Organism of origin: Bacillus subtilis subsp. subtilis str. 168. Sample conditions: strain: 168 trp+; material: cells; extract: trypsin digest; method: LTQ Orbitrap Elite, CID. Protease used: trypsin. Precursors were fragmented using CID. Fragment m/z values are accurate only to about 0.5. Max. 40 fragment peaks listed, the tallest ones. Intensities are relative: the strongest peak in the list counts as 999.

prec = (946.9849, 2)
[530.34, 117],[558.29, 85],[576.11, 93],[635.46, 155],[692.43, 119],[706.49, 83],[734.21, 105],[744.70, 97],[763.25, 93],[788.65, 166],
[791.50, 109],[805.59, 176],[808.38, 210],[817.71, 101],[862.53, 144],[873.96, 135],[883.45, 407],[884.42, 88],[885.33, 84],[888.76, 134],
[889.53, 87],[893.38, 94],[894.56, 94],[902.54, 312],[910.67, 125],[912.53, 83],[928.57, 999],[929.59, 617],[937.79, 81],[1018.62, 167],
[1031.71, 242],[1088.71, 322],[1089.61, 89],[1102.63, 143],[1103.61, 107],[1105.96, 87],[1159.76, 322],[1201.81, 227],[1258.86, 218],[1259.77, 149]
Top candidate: YDKEVVAGED[+57.0215]SLIVNGK
ID confidence: low
Identified fragments:
1088.71	y10
1159.76	y11
902.54	y8
1031.71	y9
1258.86	y12
808.38	y15^2+
805.59	b7
788.65	b14^2+ or b7-NH3
635.46	b5
1259.77	y12 13C
862.53	b8
530.34	y5
1089.61	y10 13C
706.49	a6